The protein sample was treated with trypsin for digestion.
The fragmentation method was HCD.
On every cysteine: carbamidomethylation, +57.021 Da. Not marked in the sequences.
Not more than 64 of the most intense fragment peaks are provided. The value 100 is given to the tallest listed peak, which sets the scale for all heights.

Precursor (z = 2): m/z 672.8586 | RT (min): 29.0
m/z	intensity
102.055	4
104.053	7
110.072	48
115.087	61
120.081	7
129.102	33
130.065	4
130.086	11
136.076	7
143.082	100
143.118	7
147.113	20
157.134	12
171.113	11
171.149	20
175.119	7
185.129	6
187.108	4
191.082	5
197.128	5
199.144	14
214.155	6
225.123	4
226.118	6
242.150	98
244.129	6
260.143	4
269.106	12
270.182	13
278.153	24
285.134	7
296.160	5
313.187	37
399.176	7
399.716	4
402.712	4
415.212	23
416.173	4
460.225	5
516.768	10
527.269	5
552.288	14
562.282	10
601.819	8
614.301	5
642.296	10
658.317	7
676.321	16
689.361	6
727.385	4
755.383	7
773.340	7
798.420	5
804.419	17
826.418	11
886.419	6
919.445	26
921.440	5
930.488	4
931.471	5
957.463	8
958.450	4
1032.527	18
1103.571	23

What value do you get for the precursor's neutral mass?
Using (m/z − 1.00728) × 2, the mass is 1343.703 Da.

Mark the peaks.
104.053 -> imm M, 110.072 -> imm H, 115.087 -> a1+, 120.081 -> imm F, 129.102 -> y1-H2O+, 130.086 -> y1-NH3+, 143.082 -> b1+, 143.118 -> VA-CO internal, 147.113 -> y1+, 157.134 -> AL-CO internal, 171.113 -> VA internal, 185.129 -> AL internal, 214.155 -> a2+, 242.150 -> b2+, 244.129 -> DK internal, 260.143 -> y2-H2O+, 269.106 -> HM internal, 278.153 -> y2+, 285.134 -> FH internal, 313.187 -> b3+, 399.176 -> NFH internal, 402.712 -> y6++, 415.212 -> y3+, 416.173 -> FHM internal, 460.225 -> y7++, 516.768 -> y8++, 527.269 -> KNFH internal, 552.288 -> y9++, 562.282 -> y4+, 601.819 -> y10++, 676.321 -> y5+, 804.419 -> y6+, 919.445 -> y7+, 1032.527 -> y8+, 1103.571 -> y9+

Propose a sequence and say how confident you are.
{"[Carbamyl]-VVALDKNFHMK": 0.99}

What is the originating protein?
Zyxin (ZYX, Q15942), residues 523 to 533.